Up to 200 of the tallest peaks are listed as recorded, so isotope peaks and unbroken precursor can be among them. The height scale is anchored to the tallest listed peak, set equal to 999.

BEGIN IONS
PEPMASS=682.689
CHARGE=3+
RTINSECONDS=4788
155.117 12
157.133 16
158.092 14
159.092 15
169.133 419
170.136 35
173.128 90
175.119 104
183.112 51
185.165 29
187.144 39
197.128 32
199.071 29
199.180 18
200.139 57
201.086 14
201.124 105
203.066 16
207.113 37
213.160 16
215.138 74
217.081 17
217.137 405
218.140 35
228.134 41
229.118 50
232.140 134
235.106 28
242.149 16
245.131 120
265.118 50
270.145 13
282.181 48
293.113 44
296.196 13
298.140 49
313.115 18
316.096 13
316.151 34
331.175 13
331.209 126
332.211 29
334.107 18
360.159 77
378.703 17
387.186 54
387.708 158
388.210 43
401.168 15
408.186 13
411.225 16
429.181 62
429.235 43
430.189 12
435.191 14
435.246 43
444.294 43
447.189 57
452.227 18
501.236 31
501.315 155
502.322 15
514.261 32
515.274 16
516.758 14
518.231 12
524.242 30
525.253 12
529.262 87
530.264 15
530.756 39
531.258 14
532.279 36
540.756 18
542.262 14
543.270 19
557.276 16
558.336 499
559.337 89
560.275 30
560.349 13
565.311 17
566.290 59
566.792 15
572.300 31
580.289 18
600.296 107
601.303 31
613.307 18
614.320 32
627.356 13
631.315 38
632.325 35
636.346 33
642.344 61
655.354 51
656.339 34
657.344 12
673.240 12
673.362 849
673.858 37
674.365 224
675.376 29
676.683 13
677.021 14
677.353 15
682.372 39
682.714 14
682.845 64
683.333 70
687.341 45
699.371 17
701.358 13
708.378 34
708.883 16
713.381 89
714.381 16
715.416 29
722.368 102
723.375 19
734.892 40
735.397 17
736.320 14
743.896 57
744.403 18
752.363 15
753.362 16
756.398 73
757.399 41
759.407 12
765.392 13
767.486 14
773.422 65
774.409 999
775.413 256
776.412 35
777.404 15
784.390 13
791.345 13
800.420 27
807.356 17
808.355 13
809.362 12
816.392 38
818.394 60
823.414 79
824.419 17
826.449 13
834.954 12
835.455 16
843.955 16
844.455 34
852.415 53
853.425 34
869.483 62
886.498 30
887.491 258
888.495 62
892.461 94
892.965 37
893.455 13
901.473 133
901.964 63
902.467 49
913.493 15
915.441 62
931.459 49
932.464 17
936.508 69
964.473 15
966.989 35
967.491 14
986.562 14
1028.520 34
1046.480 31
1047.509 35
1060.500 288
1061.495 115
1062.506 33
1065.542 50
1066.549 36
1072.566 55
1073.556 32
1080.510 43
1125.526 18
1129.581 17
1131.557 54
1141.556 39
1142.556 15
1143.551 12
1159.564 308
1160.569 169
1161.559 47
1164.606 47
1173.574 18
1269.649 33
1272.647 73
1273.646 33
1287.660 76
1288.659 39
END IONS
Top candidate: LMDSIAKGDEVLTN[+0.9840]GGLVGR
Probability: 99%
Calculated mass: 2045.0463 Da | Share of listed intensity explained: 69% | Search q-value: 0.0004 | Measured neutral mass: 2045.045 Da | Residues whose order the peaks leave open: G8-D9
Assignments: y1-NH3 = 158.09 | int(SI-CO) = 173.13 | y1 = 175.12 | int(SI-H2O) = 183.11 | int(VL-CO) = 185.17 | int(LT-CO) = 187.14 | int(LT-H2O) = 197.13 | int(TN[+0.9840]-H2O) = 199.07 | int(AK) = 200.14 | int(SI) = 201.12 | int(DS) = 203.07 | int(VL) = 213.16 | int(LT) = 215.14 | int(TN[+0.9840]) = 217.08 | a2 = 217.14 | a2 isotope = 218.14 | int(GGL) = 228.13 | int(EV) = 229.12 | y2 = 232.14 | b2 = 245.13 | int(DSI-H2O) = 298.14 | int(MDS-H2O) = 316.10 | int(DSI) = 316.15 | y3 = 331.21 | y3 isotope = 332.21 | int(MDS) = 334.11 | b3 = 360.16 | y8-H2O++ = 378.70 | int(DSIA) = 387.19 | y8++ = 387.71 | y8++ isotope = 388.21 | int(GDEV) = 401.17 | b4-H2O = 429.18 | int(VLTN[+0.9840]) = 429.24 | y9-H2O++ = 435.25 | y4 = 444.29 | b4 = 447.19 | y5 = 501.32 | y5 isotope = 502.32 | b10++ = 530.76 | b10++ isotope = 531.26 | a5 = 532.28 | b5-H2O = 542.26 | y6 = 558.34 | y6 isotope = 559.34 | b5 = 560.28 | b11++ = 580.29 | b6-H2O = 613.31 | b6 = 631.32 | y7-NH3 = 656.34 | y7-NH3 isotope = 657.34 | y7 = 673.36 | y7 isotope = 674.37 | precursor-H2O+++ = 676.68 | precursor-H2O+++ isotope = 677.02 | precursor-H2O+++ 2nd isotope = 677.35 | y14-H2O++ = 699.37 | y14++ = 708.38 | y14++ isotope = 708.88 | y15-H2O++ = 734.89 | y15-H2O++ isotope = 735.40 | y15++ = 743.90 | y15++ isotope = 744.40 | y8-H2O = 756.40 | y8-H2O isotope = 757.40 | b7 = 759.41 | y8 = 774.41 | y8 isotope = 775.41 | y8 2nd isotope = 776.41 | y17-H2O++ = 834.95 | y17-H2O++ isotope = 835.46 | y17++ = 843.96 | y9-H2O = 869.48 | y9 = 887.49 | y9 isotope = 888.50 | y18-H2O++ = 892.46 | y18-H2O++ isotope = 892.97 | y18++ = 901.47 | b9 = 931.46 | b9 isotope = 932.46 | y19++ = 966.99 | y19++ isotope = 967.49 | y10 = 986.56 | b10 = 1060.50 | b10 isotope = 1061.50 | b10 2nd isotope = 1062.51 | b11-H2O = 1141.56 | b11-H2O isotope = 1142.56 | b11-H2O 2nd isotope = 1143.55 | b11 = 1159.56 | b11 isotope = 1160.57 | y13-H2O = 1269.65 | b12 = 1272.65 | b12 isotope = 1273.65 | y13 = 1287.66 | y13 isotope = 1288.66

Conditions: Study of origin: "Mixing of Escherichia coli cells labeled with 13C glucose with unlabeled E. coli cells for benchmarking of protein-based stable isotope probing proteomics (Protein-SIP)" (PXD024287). The sample was sourced from Escherichia coli. The sample was digested using trypsin. Setup: Q Exactive Plus, HCD.